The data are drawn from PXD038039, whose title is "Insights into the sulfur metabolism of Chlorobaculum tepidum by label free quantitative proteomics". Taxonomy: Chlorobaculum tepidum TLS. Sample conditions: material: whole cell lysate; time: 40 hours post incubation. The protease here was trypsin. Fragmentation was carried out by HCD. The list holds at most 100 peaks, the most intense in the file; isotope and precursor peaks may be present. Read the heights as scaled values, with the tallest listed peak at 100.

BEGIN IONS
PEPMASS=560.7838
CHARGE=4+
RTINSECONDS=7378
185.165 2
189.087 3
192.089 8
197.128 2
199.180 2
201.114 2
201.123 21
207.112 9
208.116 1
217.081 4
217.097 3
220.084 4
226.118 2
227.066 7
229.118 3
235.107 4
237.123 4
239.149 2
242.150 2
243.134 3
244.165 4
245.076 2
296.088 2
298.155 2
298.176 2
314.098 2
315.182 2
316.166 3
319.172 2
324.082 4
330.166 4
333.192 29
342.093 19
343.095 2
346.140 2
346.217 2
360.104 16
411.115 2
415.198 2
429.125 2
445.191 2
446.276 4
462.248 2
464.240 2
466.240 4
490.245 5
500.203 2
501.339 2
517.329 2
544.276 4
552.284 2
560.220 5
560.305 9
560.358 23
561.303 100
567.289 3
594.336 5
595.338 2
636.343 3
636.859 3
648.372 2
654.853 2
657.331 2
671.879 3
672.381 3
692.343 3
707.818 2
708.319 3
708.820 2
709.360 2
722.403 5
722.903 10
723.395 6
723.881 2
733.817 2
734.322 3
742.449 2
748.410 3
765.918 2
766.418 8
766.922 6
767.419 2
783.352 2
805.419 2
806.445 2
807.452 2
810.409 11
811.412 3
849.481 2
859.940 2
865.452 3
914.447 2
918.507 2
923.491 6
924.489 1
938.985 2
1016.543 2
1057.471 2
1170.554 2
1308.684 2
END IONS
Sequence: FSEFGQVHSANIITDKFSGR
Conf.: firm, 99%
Molecular formula: C100H150N28O31 | Error: +1.7 ppm | Matched intensity: 14% | Bonds covered: 10 of 19 | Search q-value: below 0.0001 | Protein match: RNA-binding protein (CT0132, Q8KG36) | Stretches of unproven order: F1-S2, G5-H8, S9-I12, S18-R20
Assignments:
207.112 a2
208.116 a2 M+1
217.097 b2-H2O
235.107 b2
237.123 y6³⁺
319.172 y3
346.140 b3-H2O
462.248 y8²⁺
466.240 y4
594.336 y5
595.338 y5 M+1
654.853 y12²⁺
709.360 y6
810.409 y7
811.412 y7 M+1
865.452 y16²⁺
923.491 y8
924.489 y8 M+1
938.985 y17²⁺
1308.684 y12